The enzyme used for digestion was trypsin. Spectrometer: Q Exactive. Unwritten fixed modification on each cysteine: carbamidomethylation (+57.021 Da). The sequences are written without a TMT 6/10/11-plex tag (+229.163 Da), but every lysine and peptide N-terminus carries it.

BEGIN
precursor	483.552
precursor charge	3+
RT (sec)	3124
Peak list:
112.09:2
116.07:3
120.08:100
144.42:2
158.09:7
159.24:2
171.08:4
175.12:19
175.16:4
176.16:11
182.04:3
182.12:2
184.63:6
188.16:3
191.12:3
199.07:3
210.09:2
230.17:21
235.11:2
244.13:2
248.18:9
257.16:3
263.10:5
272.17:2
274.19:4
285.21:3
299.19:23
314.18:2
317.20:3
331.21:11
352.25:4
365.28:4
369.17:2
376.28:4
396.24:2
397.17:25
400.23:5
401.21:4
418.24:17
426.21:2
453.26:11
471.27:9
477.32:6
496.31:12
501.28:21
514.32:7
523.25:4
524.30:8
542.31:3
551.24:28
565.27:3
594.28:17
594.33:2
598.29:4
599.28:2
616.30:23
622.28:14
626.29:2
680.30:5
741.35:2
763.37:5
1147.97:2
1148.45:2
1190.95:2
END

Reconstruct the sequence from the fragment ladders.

The 3+ precursor ion, m/z 483.552, has neutral mass 1447.634 Da.

From the C-terminus, the y series, with water plus one proton (19.018) as its origin:
y1 175.12: +156.10 = R
y2 274.19: +99.07 = V
y3 331.21: +57.02 = G
y4 418.24: +87.03 = S
y5 565.27: +147.03 = M(+15.99)
y6 680.30: +115.03 = D
Mass difference, last y ion to MH+: 768.34 = a stretch that the mass alone does not identify

b ladder as read from the N-terminus, with a proton (1.007) as the base:
b1 397.17: +396.16 = S(+79.97) with the terminal +229.16
b3 551.24: +154.07 = a gap consistent with G + P
b4 622.28: +71.04 = A

From b 622.28, y 680.30 and the neutral mass: 147.07 = F

That gives S[Phospho]{154.07}AFDM[Oxidation]SGVR; these steps do not settle the rest.

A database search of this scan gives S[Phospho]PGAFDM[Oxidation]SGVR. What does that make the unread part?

Gap 154.07 -> PG (154.074)
The whole peptide comes to 1447.637 Da, against 1447.634 measured.

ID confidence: almost certain
Assignments: 112.09 is immonium R-NH3; 120.08 is immonium F; 158.09 is y1-NH3; 175.12 is y1; 230.17 is cleaved tag; 235.11 is FD-CO internal; 244.13 is SGV internal; 257.16 is y2-NH3; 263.10 is FD internal; 274.19 is y2; 314.18 is y3-NH3; 331.21 is y3; 369.17 is a1; 396.24 is b2-H3PO4; 397.17 is b1; 400.23 is y4-H2O; 401.21 is y4-NH3; 418.24 is y4; 453.26 is b3-H3PO4; 501.28 is y5-CH4SO; 523.25 is a3; 524.30 is b4-H3PO4; 551.24 is b3; 565.27 is y5; 594.28 is a4; 616.30 is y6-CH4SO; 622.28 is b4; 680.30 is y6; 763.37 is y7-CH4SO